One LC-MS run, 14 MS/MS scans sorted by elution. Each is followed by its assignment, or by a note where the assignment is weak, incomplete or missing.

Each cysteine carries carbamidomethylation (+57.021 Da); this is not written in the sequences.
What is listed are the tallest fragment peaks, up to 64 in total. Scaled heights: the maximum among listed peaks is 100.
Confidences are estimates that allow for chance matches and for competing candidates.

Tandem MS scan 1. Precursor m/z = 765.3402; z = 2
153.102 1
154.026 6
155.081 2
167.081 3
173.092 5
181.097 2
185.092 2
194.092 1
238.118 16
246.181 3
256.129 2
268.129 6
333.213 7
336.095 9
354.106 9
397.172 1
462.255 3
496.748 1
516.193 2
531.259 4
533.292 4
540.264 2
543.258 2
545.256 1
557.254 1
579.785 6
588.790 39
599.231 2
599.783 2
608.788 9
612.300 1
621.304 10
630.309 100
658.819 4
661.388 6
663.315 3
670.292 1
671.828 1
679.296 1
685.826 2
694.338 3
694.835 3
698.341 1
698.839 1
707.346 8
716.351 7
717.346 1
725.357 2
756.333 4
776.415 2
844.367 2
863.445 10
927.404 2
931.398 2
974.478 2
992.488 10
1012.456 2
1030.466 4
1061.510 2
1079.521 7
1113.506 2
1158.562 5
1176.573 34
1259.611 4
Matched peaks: y2 = 246.18 | y3 = 333.21 | y4 = 462.26 | y5 = 533.29 | y6 = 661.39 | y7 = 776.42 | y8 = 863.45 | y9 = 992.49 | y9^2 = 496.75 | y10 = 1079.52 | y10^2 = 540.26 | y11 = 1176.57 | y11^2 = 588.79 | y12^2 = 679.30 | b2 = 173.09 | b3 = 354.11 | b11^2 = 599.23 | y9-H2O = 974.48 | y10-H2O = 1061.51 | y10-H2O^2 = 531.26 | y11-H2O = 1158.56 | y11-H2O^2 = 579.79 | y12-H3PO4 = 1259.61 | y12-H3PO4^2 = 630.31 | y12-H2O^2 = 670.29 | b2-H2O = 155.08 | b3-H3PO4 = 256.13 | b3-H2O = 336.10 | parent-H3PO4^2 = 716.35 | parent-H2O^2 = 756.33 | int. PS-H2O = 167.08 | int. PS = 185.09 | int. PSESD = 516.19
Potential peptides:
  ATT(+79.97)PSESDKAESVK - confident

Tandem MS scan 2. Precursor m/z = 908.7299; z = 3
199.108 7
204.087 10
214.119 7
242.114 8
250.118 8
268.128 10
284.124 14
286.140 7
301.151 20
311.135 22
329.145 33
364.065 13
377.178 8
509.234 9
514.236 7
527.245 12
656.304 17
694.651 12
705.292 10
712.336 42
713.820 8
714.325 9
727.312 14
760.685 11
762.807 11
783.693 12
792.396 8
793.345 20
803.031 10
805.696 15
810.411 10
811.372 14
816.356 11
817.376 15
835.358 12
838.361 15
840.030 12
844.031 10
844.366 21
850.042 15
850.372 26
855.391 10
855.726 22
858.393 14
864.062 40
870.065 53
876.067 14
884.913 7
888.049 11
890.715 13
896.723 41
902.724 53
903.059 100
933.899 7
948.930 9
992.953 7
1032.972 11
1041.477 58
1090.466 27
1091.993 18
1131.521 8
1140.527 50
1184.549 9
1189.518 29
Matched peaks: y3 = 377.18 | y4 = 514.24 | y6 = 712.34 | y12^2 = 705.29 | y13^2 = 762.81 | y16^2 = 933.90 | y19^2 = 1090.47 | y21^2 = 1189.52 | y12-H3PO4^2 = 656.30 | y16-H3PO4^2 = 884.91 | y18-H3PO4^2 = 992.95 | y19-H3PO4^2 = 1041.48 | y20-H3PO4^2 = 1091.99 | y21-H3PO4^2 = 1140.53 | b3-H2O = 242.11 | b4-H2O = 329.15 | b6-H2O = 527.25 | b14-H2O^2 = 713.82 | parent-H3PO4^3 = 876.07 | parent-H2O^3 = 902.72 | parent-NH3^3 = 903.06 | int. PT = 199.11 | int. TSP-H2O = 268.13 | int. TSP = 286.14 | b14-H2O^2+i = 714.33
Potential peptides:
  SATSPTPSEKVDDESSARS(+79.97)PTHSDR - leaning
  SATSPTPSEKVDDES(+79.97)SARSPTHSDR - doubtful
The fragments leave the site open.

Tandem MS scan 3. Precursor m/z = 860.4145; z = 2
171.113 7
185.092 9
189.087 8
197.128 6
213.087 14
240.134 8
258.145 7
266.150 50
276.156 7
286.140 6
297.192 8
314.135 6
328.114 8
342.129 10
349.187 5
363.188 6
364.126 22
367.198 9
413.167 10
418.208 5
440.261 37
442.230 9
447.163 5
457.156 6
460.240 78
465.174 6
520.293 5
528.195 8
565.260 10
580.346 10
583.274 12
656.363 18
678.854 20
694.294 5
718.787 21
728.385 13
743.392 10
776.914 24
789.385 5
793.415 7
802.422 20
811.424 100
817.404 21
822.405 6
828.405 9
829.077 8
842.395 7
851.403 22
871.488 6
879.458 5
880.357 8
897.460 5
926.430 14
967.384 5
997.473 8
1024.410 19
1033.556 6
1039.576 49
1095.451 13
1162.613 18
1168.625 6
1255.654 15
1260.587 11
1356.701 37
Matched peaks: y2 = 276.16 | y3 = 363.19 | y4 = 460.24 | y6 = 656.36 | y7 = 743.39 | y8 = 871.49 | y10 = 1039.58 | y10^2 = 520.29 | y11 = 1168.63 | y12 = 1255.65 | y13 = 1356.70 | y13^2 = 678.85 | y14^2 = 728.39 | y15^2 = 776.91 | b3 = 364.13 | b4 = 465.17 | b12 = 1260.59 | y2-H2O = 258.15 | y4-H2O = 442.23 | b3-H3PO4 = 266.15 | b4-H3PO4 = 367.20 | b4-H2O = 447.16 | b6-H3PO4 = 583.27 | b9-H3PO4 = 879.46 | b12-H3PO4 = 1162.61 | parent-H3PO4^2 = 811.42 | parent-H2O^2 = 851.40 | int. SP = 185.09 | int. TS = 189.09 | int. PV = 197.13 | int. PAK = 297.19 | int. SEP = 314.14 | int. PAKSPV = 580.35
Potential peptides:
  S(+79.97)PVTSEPAKSPVPSEK - confident

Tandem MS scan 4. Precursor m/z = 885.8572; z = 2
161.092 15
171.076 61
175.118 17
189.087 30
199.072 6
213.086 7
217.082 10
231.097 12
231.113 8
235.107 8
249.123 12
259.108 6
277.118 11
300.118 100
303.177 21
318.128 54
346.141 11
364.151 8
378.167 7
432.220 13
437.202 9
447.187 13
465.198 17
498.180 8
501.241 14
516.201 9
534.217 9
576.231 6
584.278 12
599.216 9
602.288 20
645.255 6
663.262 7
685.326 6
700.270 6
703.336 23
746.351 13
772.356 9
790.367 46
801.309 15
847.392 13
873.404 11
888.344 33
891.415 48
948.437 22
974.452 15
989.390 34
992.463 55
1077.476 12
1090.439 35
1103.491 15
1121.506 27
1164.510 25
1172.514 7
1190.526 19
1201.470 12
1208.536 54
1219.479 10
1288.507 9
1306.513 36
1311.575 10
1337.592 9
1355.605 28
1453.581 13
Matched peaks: y1 = 175.12 | y2 = 303.18 | y3 = 432.22 | y4 = 599.22 | y5 = 700.27 | y6 = 801.31 | y7 = 888.34 | y8 = 989.39 | y9 = 1090.44 | y10 = 1219.48 | y11 = 1306.51 | y12 = 1453.58 | b2 = 189.09 | b3 = 318.13 | b4 = 465.20 | y4-H3PO4 = 501.24 | y5-H3PO4 = 602.29 | y6-H3PO4 = 703.34 | y7-H3PO4 = 790.37 | y8-H3PO4 = 891.42 | y9-H3PO4 = 992.46 | y10-H3PO4 = 1121.51 | y10-H2O = 1201.47 | y11-H3PO4 = 1208.54 | y11-H2O = 1288.51 | y12-H3PO4 = 1355.61 | b2-H2O = 171.08 | b3-H2O = 300.12 | b4-H2O = 447.19 | b5-H2O = 534.22 | b6-H2O = 663.26 | a2 = 161.09 | a4 = 437.20 | int. SE-H2O = 199.07 | int. TE-H2O = 213.09 | int. SE = 217.08 | int. TE = 231.10 | int. FS = 235.11 | int. EF-CO = 249.12 | int. EF-H2O = 259.11 | int. EF = 277.12 | int. EFS-H2O = 346.14 | int. EFS = 364.15 | int. TEF = 378.17
Potential peptides:
  STEFSETTSTTS(+79.97)EQR - leaning
  STEFSETTSTT(+79.97)SEQR - doubtful
The fragments leave the site open.

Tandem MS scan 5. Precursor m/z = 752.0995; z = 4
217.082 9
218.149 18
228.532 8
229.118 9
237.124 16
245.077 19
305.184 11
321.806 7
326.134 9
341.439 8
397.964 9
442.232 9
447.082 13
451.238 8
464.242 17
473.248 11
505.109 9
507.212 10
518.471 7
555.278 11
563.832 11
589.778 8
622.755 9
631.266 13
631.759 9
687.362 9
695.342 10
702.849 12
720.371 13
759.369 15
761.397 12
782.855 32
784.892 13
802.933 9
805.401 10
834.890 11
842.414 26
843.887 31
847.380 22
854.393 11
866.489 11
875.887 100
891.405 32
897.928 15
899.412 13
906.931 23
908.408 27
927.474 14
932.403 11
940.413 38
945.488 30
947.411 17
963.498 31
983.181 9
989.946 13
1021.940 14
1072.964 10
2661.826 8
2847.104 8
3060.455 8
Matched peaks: y2 = 218.15 | y3 = 305.18 | y5 = 555.28 | y7 = 759.37 | y15^2 = 782.86 | y16^2 = 847.38 | y17^2 = 875.89 | y18^2 = 940.41 | y19^2 = 1021.94 | b7 = 761.40 | b9 = 963.50 | y17-CH4SO^2 = 843.89 | y18-CH4SO^2 = 908.41 | y19-CH4SO^2 = 989.95 | b9-H2O = 945.49 | b9-H2O^2 = 473.25
Potential peptides:
  KTEISTTTTYEGESRPSSGM(+15.99)SGFSYSAK - fairly confident

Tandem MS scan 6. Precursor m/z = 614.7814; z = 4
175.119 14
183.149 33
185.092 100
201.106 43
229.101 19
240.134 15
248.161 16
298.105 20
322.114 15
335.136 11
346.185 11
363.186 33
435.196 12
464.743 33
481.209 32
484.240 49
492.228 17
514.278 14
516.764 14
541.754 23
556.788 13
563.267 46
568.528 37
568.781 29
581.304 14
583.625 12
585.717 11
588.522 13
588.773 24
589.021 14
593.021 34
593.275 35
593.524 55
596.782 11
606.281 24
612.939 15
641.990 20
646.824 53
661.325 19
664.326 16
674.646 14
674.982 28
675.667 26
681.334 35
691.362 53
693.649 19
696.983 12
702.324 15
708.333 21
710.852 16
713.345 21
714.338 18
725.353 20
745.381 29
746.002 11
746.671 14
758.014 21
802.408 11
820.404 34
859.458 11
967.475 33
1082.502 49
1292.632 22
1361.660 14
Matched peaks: y3 = 363.19 | y4 = 492.23 | y5 = 563.27 | y6 = 691.36 | y6^2 = 346.19 | y7 = 820.40 | y8 = 967.48 | y8^2 = 484.24 | y9 = 1082.50 | y9^2 = 541.75 | y11 = 1292.63 | y11^2 = 646.82 | y18^3 = 714.34 | y19^3 = 758.01 | y20^4 = 593.02 | b2 = 185.09 | b8^2 = 435.20 | y12-H3PO4 = 1361.66 | y12-H3PO4^2 = 681.33 | y13-H3PO4^2 = 745.38 | int. PM-CO = 201.11 | int. PM = 229.10 | y20^4+i = 593.28 | y20^4+2i = 593.52
Potential peptides:
  SPMTSDHIKS(+79.97)PIDFEKAESEK - confident

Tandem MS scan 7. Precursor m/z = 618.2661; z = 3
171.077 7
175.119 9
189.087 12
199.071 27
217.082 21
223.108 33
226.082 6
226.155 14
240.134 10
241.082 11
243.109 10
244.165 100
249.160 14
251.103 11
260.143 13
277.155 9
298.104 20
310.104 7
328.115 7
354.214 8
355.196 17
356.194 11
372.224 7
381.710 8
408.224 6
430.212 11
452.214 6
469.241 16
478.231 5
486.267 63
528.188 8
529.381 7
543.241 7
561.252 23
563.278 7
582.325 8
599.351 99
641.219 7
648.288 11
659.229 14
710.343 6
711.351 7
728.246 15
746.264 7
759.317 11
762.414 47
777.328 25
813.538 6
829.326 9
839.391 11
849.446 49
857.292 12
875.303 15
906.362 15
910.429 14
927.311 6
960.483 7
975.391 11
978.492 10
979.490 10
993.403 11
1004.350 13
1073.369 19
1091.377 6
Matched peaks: y2 = 244.17 | y3 = 372.22 | y4 = 486.27 | y5 = 599.35 | y6 = 762.41 | y6^2 = 381.71 | y7 = 849.45 | y8 = 978.49 | b2 = 260.14 | b4 = 528.19 | b5 = 659.23 | b6 = 746.26 | b7 = 875.30 | b8 = 1004.35 | b9 = 1091.38 | y2-H2O = 226.16 | y3-H2O = 354.21 | y3-NH3 = 355.20 | y4-NH3 = 469.24 | y5-NH3 = 582.33 | y8-H2O = 960.48 | b4-H3PO4 = 430.21 | b5-H3PO4 = 561.25 | b5-H2O = 641.22 | b6-H3PO4 = 648.29 | b6-H2O = 728.25 | b7-H3PO4 = 777.33 | b7-H2O = 857.29 | b8-H3PO4 = 906.36 | b9-H3PO4 = 993.40 | b9-H2O = 1073.37 | int. SE-CO = 189.09 | int. SE-H2O = 199.07 | int. SE = 217.08 | int. SY-CO = 223.11 | int. NQ = 243.11 | int. YL-CO = 249.16 | int. SY = 251.10 | int. YL = 277.16 | int. LNQ = 356.19 | int. SYLN = 478.23 | y8+i = 979.49
Potential peptides:
  KMS(+79.97)TMSEESYLNQPK - fairly confident
  KMST(+79.97)MSEESYLNQPK - doubtful
The fragments leave the site open.

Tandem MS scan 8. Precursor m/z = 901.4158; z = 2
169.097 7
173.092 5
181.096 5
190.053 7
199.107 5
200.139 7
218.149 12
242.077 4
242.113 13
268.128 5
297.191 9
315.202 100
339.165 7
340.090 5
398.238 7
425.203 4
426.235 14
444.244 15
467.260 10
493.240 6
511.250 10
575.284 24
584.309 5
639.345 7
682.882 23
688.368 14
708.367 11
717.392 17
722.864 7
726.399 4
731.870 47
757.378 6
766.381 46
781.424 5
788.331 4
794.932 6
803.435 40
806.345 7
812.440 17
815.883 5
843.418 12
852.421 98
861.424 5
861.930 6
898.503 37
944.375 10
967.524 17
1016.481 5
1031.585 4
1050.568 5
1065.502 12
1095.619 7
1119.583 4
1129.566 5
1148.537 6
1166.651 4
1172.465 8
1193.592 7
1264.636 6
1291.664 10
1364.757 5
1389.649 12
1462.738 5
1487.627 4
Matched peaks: y2 = 218.15 | y3 = 315.20 | y4 = 444.24 | y5 = 575.28 | y6 = 688.37 | y8 = 898.50 | y9 = 1065.50 | y10 = 1193.59 | y11 = 1264.64 | y13 = 1462.74 | y13^2 = 731.87 | b2 = 173.09 | b3 = 340.09 | b13 = 1487.63 | y2-H2O = 200.14 | y3-H2O = 297.19 | y4-H2O = 426.24 | y9-H3PO4 = 967.52 | y10-H3PO4 = 1095.62 | y11-H3PO4 = 1166.65 | y13-H3PO4 = 1364.76 | y13-H3PO4^2 = 682.88 | y13-H2O^2 = 722.86 | y14-H3PO4^2 = 766.38 | b3-H3PO4 = 242.11 | b4-H3PO4 = 339.17 | b6-H3PO4 = 511.25 | b7-H3PO4 = 639.35 | b8-H3PO4 = 806.35 | b10-H3PO4 = 1016.48 | b11-H3PO4 = 1129.57 | b13-H3PO4 = 1389.65 | parent-H3PO4^2 = 852.42 | int. PA = 169.10 | int. PT-H2O = 181.10 | int. PT = 199.11 | int. PTAK = 398.24 | int. PIIME = 584.31
Potential peptides:
  TAS(+79.97)PTAKS(+79.97)PIIMEPAK - confident

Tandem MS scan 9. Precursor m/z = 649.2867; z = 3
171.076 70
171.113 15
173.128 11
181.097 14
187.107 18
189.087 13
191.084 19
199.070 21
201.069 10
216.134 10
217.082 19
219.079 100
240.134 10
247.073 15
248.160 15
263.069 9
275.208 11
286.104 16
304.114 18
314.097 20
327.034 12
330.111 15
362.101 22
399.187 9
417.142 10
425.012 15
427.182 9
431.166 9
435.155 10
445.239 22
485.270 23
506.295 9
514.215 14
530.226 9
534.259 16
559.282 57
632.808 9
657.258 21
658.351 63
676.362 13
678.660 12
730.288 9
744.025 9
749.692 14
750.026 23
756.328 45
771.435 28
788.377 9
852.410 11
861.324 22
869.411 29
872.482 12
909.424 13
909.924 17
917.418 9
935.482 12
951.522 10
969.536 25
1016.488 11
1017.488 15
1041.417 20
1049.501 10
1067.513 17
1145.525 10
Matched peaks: y2 = 248.16 | y5 = 657.26 | y6 = 756.33 | y7 = 869.41 | y9 = 1067.51 | y9^2 = 534.26 | b2 = 219.08 | b4 = 435.16 | y4-H3PO4 = 445.24 | y5-H3PO4 = 559.28 | y6-H3PO4 = 658.35 | y7-H3PO4 = 771.44 | y8-H3PO4 = 872.48 | y9-H3PO4 = 969.54 | y9-H2O = 1049.50 | y9-H3PO4^2 = 485.27 | b2-H2O = 201.07 | b3-H2O = 330.11 | b4-H2O = 417.14 | b5-H2O = 530.23 | b8-H2O = 861.32 | a2 = 191.08 | int. SE-CO = 189.09 | int. SE-H2O = 199.07 | int. SE = 217.08 | int. SES-H2O = 286.10 | int. SES = 304.11
Potential peptides:
  MSESLDTDPTLVNS(+79.97)QTK - leaning
  MSESLDTDPTLVNSQT(+79.97)K - doubtful
The fragments leave the site open.

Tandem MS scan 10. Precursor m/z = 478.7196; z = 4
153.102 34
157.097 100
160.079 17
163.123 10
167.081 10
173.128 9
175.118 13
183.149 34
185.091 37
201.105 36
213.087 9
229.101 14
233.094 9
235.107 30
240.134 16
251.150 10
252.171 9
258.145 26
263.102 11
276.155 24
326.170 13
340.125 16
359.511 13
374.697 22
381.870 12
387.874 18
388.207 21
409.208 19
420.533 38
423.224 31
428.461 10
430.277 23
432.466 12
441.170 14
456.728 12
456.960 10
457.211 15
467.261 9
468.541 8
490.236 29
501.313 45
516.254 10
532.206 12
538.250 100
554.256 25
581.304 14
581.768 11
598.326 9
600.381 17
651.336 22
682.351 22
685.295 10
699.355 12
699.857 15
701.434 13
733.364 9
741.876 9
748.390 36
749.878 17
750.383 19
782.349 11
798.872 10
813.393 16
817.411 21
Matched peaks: y2 = 276.16 | y3 = 423.22 | y4 = 538.25 | y5 = 651.34 | y5^2 = 326.17 | y6 = 748.39 | y6^2 = 374.70 | y13^2 = 798.87 | y15^4 = 456.96 | b2 = 185.09 | y2-H2O = 258.15 | y7-H3PO4 = 817.41 | y7-H3PO4^2 = 409.21 | y10-H3PO4^2 = 598.33 | y12-H3PO4^2 = 699.36 | y13-H3PO4^2 = 749.88 | b2-H2O = 167.08 | b9-H2O^2 = 490.24 | a2 = 157.10 | int. PM-CO = 201.11 | int. PM = 229.10 | int. MT = 233.09 | int. DF-CO = 235.11 | int. HI = 251.15 | int. DF = 263.10 | int. SDH = 340.13 | int. TSDH = 441.17 | int. PMTSD = 532.21 | y15^4+i = 457.21 | y12-H3PO4^2+i = 699.86 | y13-H3PO4^2+i = 750.38
Potential peptides:
  SPMTSDHIKS(+79.97)PIDFEK - confident

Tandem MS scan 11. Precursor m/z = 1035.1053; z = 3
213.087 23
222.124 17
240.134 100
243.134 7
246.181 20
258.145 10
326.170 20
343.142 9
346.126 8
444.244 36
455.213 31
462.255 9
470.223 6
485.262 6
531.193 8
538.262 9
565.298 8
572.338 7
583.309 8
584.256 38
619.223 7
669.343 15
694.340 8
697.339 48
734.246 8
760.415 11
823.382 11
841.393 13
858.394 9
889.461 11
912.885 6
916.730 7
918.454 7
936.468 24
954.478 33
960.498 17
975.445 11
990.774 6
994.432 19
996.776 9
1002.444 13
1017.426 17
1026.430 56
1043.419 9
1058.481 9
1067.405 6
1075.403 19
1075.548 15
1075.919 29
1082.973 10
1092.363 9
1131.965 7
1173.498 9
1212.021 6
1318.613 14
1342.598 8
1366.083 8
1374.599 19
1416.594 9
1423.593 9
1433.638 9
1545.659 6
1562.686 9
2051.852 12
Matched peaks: y2 = 246.18 | y7 = 858.39 | y9 = 1058.48 | y10 = 1173.50 | y12 = 1416.59 | y18^2 = 1075.40 | y19^2 = 1131.97 | y24^2 = 1423.59 | b2 = 258.15 | b4 = 470.22 | b5 = 583.31 | b7 = 841.39 | b8 = 954.48 | y4-H3PO4 = 444.24 | y5-H3PO4 = 572.34 | y7-H3PO4 = 760.42 | y8-H3PO4 = 889.46 | y9-H3PO4 = 960.50 | y10-H3PO4 = 1075.55 | y10-H3PO4^2 = 538.26 | y12-H3PO4 = 1318.61 | y13-H3PO4 = 1433.64 | y14-H3PO4 = 1562.69 | y18-H3PO4 = 2051.85 | y18-H3PO4^2 = 1026.43 | y18-CH4SO^2 = 1043.42 | y19-H3PO4^2 = 1082.97 | y21-H3PO4^2 = 1212.02 | y24-H3PO4^2 = 1374.60 | b2-H2O = 240.13 | b5-H2O = 565.30 | b6-H2O = 694.34 | b7-H2O = 823.38 | b8-H2O = 936.47 | parent-H3PO4^3 = 1002.44 | int. PD = 213.09 | int. LE = 243.13 | int. PDL = 326.17 | int. PMN = 343.14 | int. PDLE = 455.21 | int. LEEL = 485.26 | int. PDLEE = 584.26 | int. PMNM(+15.99)E = 619.22 | int. PDLEEL = 697.34 | int. PMNM(+15.99)ED = 734.25
Potential peptides:
  EKPDLEELPMNM(+15.99)EDNEDAESTKS(+79.97)EVK - leaning
  EKPDLEELPMNM(+15.99)EDNEDAES(+79.97)TKSEVK - doubtful
  EKPDLEELPMNM(+15.99)EDNEDAEST(+79.97)KSEVK - doubtful
The fragments leave the site open.

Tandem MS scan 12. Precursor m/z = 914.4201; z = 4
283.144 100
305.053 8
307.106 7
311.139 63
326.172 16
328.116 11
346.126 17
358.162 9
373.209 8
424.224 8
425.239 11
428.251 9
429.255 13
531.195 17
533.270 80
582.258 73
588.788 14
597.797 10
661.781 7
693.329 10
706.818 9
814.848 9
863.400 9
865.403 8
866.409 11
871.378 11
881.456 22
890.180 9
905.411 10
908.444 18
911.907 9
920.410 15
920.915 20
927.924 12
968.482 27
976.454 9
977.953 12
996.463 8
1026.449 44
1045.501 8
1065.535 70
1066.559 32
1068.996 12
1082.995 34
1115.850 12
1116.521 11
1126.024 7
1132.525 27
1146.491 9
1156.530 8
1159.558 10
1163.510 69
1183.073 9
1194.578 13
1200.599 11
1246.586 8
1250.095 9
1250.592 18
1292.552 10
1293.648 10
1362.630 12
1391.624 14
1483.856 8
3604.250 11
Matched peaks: y3 = 373.21 | y10 = 1163.51 | y10^2 = 582.26 | y11 = 1292.55 | y12 = 1391.62 | y26^3 = 996.46 | b2 = 311.14 | b3 = 424.22 | b15^2 = 920.41 | b17^2 = 1026.45 | b18^2 = 1083.00 | b19^2 = 1132.53 | b21^2 = 1246.59 | y9-H3PO4 = 968.48 | y10-H3PO4 = 1065.54 | y10-NH3 = 1146.49 | y10-H3PO4^2 = 533.27 | y11-H3PO4 = 1194.58 | y11-H3PO4^2 = 597.80 | y12-H3PO4 = 1293.65 | a2 = 283.14 | int. PDI = 326.17 | int. ESE-H2O = 328.12 | int. ESE = 346.13 | int. IDE = 358.16 | int. PDIV = 425.24 | b15^2+i = 920.92
Potential peptides:
  FYIDESEEKEHLM(+15.99)TAPDIVVEPPSERGS(+79.97)PEK - leaning
  FYIDESEEKEHLM(+15.99)TAPDIVVEPPS(+79.97)ERGSPEK - doubtful
The fragments leave the site open.

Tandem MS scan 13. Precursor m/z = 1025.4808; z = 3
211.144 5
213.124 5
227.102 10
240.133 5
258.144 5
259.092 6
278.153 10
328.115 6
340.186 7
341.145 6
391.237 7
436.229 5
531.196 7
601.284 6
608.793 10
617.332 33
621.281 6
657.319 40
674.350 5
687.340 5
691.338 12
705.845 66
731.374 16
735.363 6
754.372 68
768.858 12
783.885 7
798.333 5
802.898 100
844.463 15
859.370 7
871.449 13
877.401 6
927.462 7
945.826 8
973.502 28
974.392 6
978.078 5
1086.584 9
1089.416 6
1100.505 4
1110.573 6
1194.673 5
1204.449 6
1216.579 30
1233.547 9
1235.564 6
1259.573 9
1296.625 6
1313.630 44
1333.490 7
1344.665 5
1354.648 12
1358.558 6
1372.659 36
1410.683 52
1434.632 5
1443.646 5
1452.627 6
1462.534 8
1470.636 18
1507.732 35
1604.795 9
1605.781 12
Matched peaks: y7 = 691.34 | y9 = 877.40 | y12 = 1216.58 | y12^2 = 608.79 | y13 = 1313.63 | y13^2 = 657.32 | y14 = 1410.68 | y14^2 = 705.85 | y15 = 1507.73 | y15^2 = 754.37 | y16 = 1604.80 | y16^2 = 802.90 | y23^2 = 1235.56 | b12 = 1470.64 | b6-H3PO4 = 674.35 | b11-H3PO4 = 1259.57 | b12-H3PO4 = 1372.66 | b12-H2O = 1452.63 | b13-H3PO4^2 = 735.36 | b14-H3PO4^2 = 783.89 | int. LP = 211.14 | int. PE = 227.10 | int. EE = 259.09 | int. ELP = 340.19
Potential peptides:
  FDKTLS(+79.97)PTEEELPPPPPELADSNQGGTK - leaning
  FDKT(+79.97)LSPTEEELPPPPPELADSNQGGTK - doubtful
The fragments leave the site open.

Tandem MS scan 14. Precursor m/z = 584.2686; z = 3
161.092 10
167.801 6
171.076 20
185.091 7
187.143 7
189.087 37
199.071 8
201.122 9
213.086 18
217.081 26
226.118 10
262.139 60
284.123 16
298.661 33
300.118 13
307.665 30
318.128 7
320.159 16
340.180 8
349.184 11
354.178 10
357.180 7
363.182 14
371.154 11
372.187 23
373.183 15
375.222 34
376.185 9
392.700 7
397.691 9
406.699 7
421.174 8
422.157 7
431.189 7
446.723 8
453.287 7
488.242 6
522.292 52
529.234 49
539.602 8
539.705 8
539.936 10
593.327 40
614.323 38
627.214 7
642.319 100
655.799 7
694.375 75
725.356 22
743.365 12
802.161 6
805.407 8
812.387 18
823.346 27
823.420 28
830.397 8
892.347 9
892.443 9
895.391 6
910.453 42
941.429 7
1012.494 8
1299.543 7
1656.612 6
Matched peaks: y2 = 262.14 | y3 = 375.22 | y4 = 522.29 | y5 = 593.33 | y6 = 694.38 | y7 = 823.42 | y8 = 910.45 | b2 = 217.08 | b3 = 373.18 | b5 = 627.21 | b7^2 = 421.17 | y7-H2O = 805.41 | y8-H2O = 892.44 | y8-H2O^2 = 446.72 | b2-H2O = 199.07 | b5-H3PO4 = 529.23 | b6-H3PO4 = 642.32 | b7-H3PO4 = 743.37 | b7-H2O = 823.35 | b7-H3PO4^2 = 372.19 | b8-H3PO4 = 830.40 | a2 = 189.09 | int. TSE-H2O = 300.12 | int. TSE = 318.13 | int. TAF = 320.16 | int. FID = 376.19
Potential peptides:
  SERSS(+79.97)ITSETAFIDK - leaning
  SERS(+79.97)SITSETAFIDK - doubtful
The fragments leave the site open.

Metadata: The study covers Homo sapiens and Doryteuthis pealeii. The proteins were cleaved with trypsin. For these measurements the instrument was Orbitrap Exploris 480 and fragmentation was done by HCD.